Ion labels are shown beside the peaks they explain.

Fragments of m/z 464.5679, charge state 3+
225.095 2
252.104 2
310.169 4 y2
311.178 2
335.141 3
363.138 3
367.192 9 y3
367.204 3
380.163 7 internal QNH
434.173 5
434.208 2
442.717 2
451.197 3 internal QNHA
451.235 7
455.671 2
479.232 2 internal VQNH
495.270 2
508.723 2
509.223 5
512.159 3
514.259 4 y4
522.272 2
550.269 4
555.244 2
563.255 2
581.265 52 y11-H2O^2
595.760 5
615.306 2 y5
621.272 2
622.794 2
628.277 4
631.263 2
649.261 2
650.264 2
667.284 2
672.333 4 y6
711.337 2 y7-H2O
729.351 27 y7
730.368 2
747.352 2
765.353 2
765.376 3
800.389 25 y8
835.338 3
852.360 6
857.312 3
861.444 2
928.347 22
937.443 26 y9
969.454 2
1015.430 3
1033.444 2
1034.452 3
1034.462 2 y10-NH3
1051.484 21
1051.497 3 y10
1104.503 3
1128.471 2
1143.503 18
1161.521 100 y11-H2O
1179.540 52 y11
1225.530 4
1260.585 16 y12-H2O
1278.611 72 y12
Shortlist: {"LVQNHAGGTFGYK": 0.50, "IVQNHAGGTFGYK": 0.50}
The I/L forms fit the peaks equally well.
Observed mass: 1390.682 Da

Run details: enzyme=trypsin.